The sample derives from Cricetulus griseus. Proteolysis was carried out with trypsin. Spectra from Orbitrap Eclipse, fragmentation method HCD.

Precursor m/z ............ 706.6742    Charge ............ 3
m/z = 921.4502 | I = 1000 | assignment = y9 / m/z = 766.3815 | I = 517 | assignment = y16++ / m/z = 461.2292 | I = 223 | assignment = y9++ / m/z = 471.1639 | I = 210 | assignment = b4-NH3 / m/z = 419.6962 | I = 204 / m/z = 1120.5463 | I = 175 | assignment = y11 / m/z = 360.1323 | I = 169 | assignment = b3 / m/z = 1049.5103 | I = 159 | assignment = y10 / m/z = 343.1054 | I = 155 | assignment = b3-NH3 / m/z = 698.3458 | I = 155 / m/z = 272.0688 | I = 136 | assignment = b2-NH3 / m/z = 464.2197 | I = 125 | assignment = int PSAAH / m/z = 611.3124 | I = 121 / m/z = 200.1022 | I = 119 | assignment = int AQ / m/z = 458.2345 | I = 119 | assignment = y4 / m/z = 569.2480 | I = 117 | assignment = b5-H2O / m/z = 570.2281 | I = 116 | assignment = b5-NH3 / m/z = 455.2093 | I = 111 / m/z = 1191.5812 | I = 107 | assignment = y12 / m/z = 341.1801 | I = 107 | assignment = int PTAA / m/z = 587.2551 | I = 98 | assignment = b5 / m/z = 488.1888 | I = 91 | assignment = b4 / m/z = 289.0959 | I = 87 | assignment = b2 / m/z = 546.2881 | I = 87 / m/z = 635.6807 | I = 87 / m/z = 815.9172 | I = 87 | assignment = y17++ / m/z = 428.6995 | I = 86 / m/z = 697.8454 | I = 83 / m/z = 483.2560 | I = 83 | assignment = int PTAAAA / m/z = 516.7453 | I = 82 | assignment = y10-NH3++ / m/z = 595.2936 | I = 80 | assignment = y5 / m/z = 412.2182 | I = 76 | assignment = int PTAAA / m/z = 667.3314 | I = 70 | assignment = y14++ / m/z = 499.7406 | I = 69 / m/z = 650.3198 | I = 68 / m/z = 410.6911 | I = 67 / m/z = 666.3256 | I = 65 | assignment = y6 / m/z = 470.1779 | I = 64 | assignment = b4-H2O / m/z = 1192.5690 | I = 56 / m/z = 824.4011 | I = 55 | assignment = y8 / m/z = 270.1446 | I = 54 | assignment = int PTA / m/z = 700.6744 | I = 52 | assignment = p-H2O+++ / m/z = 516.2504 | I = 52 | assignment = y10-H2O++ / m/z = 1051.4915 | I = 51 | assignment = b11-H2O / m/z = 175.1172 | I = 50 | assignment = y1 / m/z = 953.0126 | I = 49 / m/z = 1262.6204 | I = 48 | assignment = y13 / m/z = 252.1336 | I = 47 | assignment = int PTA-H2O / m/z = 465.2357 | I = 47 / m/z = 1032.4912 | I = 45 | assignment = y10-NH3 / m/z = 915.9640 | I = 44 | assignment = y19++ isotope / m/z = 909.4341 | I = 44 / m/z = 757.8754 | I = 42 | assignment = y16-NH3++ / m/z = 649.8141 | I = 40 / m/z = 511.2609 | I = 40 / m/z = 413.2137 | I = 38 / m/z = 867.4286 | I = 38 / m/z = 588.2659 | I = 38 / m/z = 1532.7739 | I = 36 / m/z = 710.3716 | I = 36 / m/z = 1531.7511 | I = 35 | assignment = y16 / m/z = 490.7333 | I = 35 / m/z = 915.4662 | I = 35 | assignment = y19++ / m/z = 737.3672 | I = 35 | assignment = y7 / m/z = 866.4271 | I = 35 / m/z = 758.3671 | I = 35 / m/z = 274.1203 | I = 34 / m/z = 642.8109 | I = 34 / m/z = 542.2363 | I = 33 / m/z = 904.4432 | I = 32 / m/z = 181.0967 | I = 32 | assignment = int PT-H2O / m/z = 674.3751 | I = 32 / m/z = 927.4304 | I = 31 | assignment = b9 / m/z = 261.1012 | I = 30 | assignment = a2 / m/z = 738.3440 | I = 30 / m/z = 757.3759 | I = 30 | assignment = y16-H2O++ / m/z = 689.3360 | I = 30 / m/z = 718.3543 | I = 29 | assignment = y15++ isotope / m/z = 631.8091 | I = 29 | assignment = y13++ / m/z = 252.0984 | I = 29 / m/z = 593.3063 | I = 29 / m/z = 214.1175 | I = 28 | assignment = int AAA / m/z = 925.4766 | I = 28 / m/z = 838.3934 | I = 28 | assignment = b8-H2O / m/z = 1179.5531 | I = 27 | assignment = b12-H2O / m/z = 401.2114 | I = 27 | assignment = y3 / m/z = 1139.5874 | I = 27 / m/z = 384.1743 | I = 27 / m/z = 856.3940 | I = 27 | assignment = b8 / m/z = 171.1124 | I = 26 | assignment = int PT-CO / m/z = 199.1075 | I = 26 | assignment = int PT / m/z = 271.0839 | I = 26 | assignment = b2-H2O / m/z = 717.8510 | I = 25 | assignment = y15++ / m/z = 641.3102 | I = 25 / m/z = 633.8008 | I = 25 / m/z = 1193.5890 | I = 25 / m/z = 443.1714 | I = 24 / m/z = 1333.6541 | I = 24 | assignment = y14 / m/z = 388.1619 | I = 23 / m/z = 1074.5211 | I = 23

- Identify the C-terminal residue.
  Arginine, symbol R.

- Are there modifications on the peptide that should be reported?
  Yes. The peptide carries the following: carbamidomethylation on C2.

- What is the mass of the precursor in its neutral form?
  It is 2117.001 Da, since (m/z − 1.00728) × 3 gives that value.

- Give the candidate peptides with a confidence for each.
  QC(cam)AQVPTAAAAQPSAAHGPER, high, 99%

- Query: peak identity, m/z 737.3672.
  The signal at m/z 737.3672 is annotated y7: the last 7 residues (AAHGPER), charge 1+.

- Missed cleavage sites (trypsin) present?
  Zero missed sites.

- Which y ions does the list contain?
  y1, y3, y4, y5, y6, y7, y8, y9, y10, y11, y12, y13, y14, y15, y16, y17 and y19.